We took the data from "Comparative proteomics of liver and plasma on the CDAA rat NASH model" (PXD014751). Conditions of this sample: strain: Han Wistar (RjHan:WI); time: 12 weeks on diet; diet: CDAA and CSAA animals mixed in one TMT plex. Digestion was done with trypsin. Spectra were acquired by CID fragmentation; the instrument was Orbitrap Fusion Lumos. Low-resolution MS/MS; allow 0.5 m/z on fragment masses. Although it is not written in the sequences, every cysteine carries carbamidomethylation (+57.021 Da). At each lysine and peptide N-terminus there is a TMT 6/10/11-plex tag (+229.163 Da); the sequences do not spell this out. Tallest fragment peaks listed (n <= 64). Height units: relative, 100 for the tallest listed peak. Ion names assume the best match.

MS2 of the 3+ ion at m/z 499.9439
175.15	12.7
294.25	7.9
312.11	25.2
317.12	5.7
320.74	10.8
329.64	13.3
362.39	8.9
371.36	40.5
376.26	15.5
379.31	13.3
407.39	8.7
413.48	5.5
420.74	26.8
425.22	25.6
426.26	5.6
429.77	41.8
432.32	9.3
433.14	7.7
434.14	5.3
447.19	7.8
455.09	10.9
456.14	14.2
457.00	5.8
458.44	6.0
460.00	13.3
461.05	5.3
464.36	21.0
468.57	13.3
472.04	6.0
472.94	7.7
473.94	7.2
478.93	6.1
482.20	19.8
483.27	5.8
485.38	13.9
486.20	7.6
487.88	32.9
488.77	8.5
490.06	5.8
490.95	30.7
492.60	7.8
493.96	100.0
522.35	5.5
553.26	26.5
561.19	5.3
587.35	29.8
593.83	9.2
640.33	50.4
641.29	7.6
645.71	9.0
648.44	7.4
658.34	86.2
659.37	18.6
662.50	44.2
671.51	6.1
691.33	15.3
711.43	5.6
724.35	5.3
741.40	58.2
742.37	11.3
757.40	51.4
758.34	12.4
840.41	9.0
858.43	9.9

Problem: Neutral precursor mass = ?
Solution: 1496.810 Da = 3 × (m/z − 1.00728).

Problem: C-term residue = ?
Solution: That is arginine (R).

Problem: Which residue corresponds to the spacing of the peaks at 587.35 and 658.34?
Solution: The separation is 70.99, consistent with alanine (A) at residue mass 71.04.

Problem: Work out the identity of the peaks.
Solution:
  175.15 y1
  312.11 y2
  317.12 a1
  320.74 y5(2+)
  371.36 y6(2+)
  379.31 b5(2+)
  420.74 y7(2+) or b6-H2O(2+)
  425.22 y3
  426.26 y3 13C
  429.77 b6(2+)
  447.19 y8-H2O(2+)
  456.14 y8(2+)
  464.36 b7-H2O(2+)
  493.96 parent-H2O(3+)
  553.26 y4
  587.35 b3
  593.83 b9(2+)
  640.33 y5
  641.29 y5 13C
  658.34 b4
  659.37 b4 13C
  662.50 b10(2+)
  724.35 y6-NH3
  741.40 y6
  742.37 y6 13C
  757.40 b5
  758.34 b5 13C
  840.41 y7
  858.43 b6

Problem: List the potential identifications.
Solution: DLEAVTSQLHR [0.99]

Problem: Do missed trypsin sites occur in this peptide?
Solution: Missed cleavages: none.

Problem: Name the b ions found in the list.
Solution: b3, b4, b5, b6, b9 and b10.